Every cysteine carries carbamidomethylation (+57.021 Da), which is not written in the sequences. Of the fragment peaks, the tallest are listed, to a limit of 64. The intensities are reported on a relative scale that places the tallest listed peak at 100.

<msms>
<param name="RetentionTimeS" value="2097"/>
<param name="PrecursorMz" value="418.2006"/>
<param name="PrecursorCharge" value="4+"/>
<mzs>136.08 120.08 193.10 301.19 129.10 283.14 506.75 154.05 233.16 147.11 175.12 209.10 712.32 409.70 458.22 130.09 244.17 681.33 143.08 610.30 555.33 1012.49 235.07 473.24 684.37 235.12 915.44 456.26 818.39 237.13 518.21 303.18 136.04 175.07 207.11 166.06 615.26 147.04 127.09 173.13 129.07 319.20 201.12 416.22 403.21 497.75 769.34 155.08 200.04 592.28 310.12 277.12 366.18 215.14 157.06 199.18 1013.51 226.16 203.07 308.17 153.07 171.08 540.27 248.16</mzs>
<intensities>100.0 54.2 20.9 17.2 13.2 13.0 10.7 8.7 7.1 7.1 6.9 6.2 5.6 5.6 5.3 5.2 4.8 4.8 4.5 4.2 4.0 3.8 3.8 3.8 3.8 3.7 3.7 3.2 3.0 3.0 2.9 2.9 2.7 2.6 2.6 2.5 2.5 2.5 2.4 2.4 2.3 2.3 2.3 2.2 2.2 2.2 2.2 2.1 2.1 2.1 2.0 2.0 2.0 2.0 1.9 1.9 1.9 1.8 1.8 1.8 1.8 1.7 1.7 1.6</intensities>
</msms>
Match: YFISM(ox)PPHAHGDGPK (0.99)
Molecular formula: C76H108N20O21S; Calculated mass: 1668.7719 Da; Precursor mass error: +0.9 ppm; Matched intensity: 71%; Protein: Outer membrane hemin-binding protein A (TDE_2056, Q73L10)
Assigned peaks: 120.08 Imm-F | 127.09 internal GP-CO | 129.10 y1-H2O | 130.09 y1-NH3 | 136.08 Imm-Y | 147.11 y1 | 155.08 internal GP | 173.13 internal IS-CO | 201.12 internal IS | 209.10 internal HA | 226.16 y2-H2O | 235.07 internal SM(ox) | 244.17 y2 | 283.14 a2 | 301.19 y3 | 310.12 internal HGD | 403.21 internal PPHA | 409.70 y8++ | 416.22 y4 | 458.22 y9++ | 473.24 y5 | 497.75 y10-H2O++ | 506.75 y10++ | 540.27 internal PPHAH | 592.28 y6-H2O | 610.30 y6 | 615.26 y12-NH3++ | 681.33 y7 | 818.39 y8 | 915.44 y9 | 1012.49 y10

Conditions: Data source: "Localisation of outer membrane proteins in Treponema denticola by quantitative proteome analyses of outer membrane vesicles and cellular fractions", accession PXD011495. The sample material stems from Treponema denticola ATCC 35405. Sample details: strain: ATCC 35405. enzyme=trypsin. The experiment used Q Exactive as its mass spectrometer.